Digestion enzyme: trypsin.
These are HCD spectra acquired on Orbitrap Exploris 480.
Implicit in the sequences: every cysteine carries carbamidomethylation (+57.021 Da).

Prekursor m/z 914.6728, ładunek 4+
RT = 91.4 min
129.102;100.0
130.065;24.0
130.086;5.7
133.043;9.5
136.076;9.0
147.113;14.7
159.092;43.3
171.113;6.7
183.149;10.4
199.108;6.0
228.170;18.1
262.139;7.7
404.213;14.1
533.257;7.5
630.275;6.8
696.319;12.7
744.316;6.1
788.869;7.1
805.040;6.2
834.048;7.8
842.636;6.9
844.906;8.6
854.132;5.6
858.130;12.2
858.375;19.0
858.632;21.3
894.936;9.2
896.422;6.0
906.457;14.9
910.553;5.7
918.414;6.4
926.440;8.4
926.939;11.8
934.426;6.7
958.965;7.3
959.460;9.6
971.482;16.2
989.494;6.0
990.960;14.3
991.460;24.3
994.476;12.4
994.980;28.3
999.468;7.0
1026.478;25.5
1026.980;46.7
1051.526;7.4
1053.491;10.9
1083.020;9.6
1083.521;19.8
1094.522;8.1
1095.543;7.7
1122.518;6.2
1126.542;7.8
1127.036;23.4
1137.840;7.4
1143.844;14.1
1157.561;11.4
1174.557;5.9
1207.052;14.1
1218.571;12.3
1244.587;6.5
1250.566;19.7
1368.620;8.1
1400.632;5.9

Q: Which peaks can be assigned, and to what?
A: y1 +K = 147.11, y2 +D = 262.14, y4 +AA = 404.21, y5 +E = 533.26, y6 +Y = 696.32, y8 +PI = 906.46, y9 +M(+15.99) = 1053.49, y14++ = 844.91, y15++ +Y = 926.44, y16++ +E = 990.96, y17++ +A = 1026.48, y18++ +L = 1083.02, y19++ +S = 1126.54, b2 +KV = 228.17, b10 = 971.48, b11 +W = 1157.56, b12 +S = 1244.59, y1-H2O = 129.10, y1-NH3 = 130.09, y9-CH4SO = 989.49, y11-CH4SO = 1218.57, y16-CH4SO++ = 958.97, y17-CH4SO++ = 994.48, internal-PTSNTE = 630.28, C(cam) immonium = 133.04, Y immonium = 136.08, W immonium = 159.09, y15++ isotope = 926.94, y16-CH4SO++ isotope = 959.46, y16++ isotope = 991.46, y17-CH4SO++ isotope = 994.98, y17++ isotope = 1026.98, y18++ isotope = 1083.52

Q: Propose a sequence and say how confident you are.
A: KVPTSNTEGGWSCSLAEYIRHNDM(+15.99)PIYEAADK, 99%

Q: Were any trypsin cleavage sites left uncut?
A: Yes: after K1 and R20 (2 in all).

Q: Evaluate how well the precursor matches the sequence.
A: By calculation the m/z is 914.6753, which means an error of -2.7 ppm.

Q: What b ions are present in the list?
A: b2, b10, b11 and b12.